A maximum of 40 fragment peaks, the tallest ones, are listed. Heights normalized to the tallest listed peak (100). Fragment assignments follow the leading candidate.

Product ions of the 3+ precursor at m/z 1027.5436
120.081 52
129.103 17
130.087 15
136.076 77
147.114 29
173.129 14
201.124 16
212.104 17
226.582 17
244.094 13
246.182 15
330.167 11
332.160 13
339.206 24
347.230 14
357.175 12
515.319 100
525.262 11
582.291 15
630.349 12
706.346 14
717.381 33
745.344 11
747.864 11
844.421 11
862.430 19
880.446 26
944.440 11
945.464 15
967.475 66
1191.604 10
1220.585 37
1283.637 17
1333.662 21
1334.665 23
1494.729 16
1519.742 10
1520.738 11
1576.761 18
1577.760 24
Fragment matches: 147.114 (y1) | 944.440 (y8) | 1283.637 (y11) | 1494.729 (y13) | 747.864 (y13^2) | 129.103 (y1-H2O) | 130.087 (y1-NH3) | 330.167 (internal-IES) | 120.081 (F immonium) | 136.076 (Y immonium)
Suggested sequence: VKDALVQFETALSLAPNPIESQAAYYNK (confidence 0.60); alternatively another sequence or form (confidence 0.40)
Measured neutral mass: 3079.609 Da

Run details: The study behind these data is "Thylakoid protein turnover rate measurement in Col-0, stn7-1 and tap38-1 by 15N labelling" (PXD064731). The sample under study is from Arabidopsis thaliana. Sample details: strain: Col-0; genotype: wild type; treatment: 15N metabolic labelling. Digest: trypsin. MS2 spectra: HCD, acquired on Orbitrap Exploris 240.